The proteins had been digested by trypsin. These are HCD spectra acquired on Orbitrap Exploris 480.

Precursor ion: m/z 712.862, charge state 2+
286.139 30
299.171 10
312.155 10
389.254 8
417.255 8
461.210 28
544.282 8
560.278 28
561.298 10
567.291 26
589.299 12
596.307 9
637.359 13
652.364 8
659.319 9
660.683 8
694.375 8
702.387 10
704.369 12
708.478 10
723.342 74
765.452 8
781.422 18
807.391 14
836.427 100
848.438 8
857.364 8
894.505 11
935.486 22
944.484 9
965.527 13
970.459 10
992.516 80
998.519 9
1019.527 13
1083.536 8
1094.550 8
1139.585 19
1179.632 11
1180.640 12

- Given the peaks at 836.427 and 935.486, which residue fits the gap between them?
  Between the peaks lies a gap of 99.059, matching valine (V), for which the residue mass is 99.068.

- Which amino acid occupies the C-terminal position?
  It is arginine (R).

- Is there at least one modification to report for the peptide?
  No.

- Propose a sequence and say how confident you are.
  GDLFGVLYVGNDR
Match probability: 99%

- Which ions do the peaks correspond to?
  b3 286.14, y4 461.21, y5 560.28, b6 589.30, b7 702.39, y6 723.34, y7 836.43, y8 935.49, y9 992.52, y10 1139.59

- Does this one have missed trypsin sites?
  None were missed.

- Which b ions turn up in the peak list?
  b3, b6 and b7.